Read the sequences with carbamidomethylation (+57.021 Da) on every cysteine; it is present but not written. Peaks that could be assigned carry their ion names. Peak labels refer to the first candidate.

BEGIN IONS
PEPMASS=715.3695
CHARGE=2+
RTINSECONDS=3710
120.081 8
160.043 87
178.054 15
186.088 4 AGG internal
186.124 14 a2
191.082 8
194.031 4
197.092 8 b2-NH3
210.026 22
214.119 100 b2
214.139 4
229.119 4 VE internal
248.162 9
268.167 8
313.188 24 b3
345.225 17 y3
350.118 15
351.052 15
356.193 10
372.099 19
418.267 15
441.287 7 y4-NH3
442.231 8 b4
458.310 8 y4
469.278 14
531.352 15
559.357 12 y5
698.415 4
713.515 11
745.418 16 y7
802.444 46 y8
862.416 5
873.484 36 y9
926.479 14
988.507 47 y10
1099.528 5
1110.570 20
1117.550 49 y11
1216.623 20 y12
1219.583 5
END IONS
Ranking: {"VNVEDAGGETLGRL": 0.99}
PTMs: none | Mass error: +2.5 ppm | Bond coverage: 9 of 13 | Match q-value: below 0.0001 | Observed mass: 1428.724 Da | Cleavage: one end was not made by the enzyme | Residues the ladder does not order: V1-N2, G8-E9, G12-L14

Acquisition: The sample analysed here came from Homo sapiens. Global proteomics of tracheal aspirate and plasma from intubated extremely premature infants with lung injury, to find the composition and origin of lung fluid proteins and candidate biomarkers of later respiratory outcome. This deposit contains tracheal aspirate and plasma runs from different infants. Recorded for this sample: material: tracheal aspirate; clinical group: intubated premature infant with lung injury. Enzyme used for proteolysis: trypsin. Measured on Q Exactive (HCD).